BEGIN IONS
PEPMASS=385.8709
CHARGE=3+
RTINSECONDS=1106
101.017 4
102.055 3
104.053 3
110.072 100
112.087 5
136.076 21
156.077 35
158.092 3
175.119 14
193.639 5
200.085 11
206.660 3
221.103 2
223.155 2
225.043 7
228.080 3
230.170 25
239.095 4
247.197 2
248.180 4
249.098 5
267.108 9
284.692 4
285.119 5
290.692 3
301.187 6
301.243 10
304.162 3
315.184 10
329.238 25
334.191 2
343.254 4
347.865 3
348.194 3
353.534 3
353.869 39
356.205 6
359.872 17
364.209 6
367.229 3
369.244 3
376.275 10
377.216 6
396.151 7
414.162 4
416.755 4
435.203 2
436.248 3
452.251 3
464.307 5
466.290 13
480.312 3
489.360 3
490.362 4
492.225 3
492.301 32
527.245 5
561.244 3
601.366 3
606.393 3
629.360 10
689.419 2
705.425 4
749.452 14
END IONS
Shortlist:
- [+229.1629]-VYHIEEH: high, 99%
Modified residues: a TMT 6/10/11-plex tag on the N-terminus | Elemental formula: C50[13C]4H79N12[15N]O15 | Monoisotopic mass: 1154.5923 Da | Precursor mass error: -1.2 ppm | Matched intensity: 54% | Cleavages seen: 6 of 6 | Protein match: Hemocyanin subunit 6 (K4EJG5) | Measured neutral mass: 1154.591 Da | Order not shown by the fragments: none
Fragment assignments: {"102.06": "imm(E)", "110.07": "imm(H)", "136.08": "imm(Y)", "156.08": "y(1)+", "230.17": "intact tag", "267.11": "y(2)-H2O+", "285.12": "y(2)+", "301.24": "a(1)+", "315.18": "b(3)++", "329.24": "b(1)+", "396.15": "y(3)-H2O+", "414.16": "y(3)+", "436.25": "b(5)++", "464.31": "a(2)+", "492.30": "b(2)+", "527.25": "y(4)+", "601.37": "a(3)+", "629.36": "b(3)+"}

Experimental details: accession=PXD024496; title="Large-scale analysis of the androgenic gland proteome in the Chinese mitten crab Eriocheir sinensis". Origin (species): Eriocheir sinensis. The sample: material: androgenic gland. The protein sample was treated with trypsin for digestion. The instrument in this experiment was Q Exactive HF; ions were fragmented by HCD.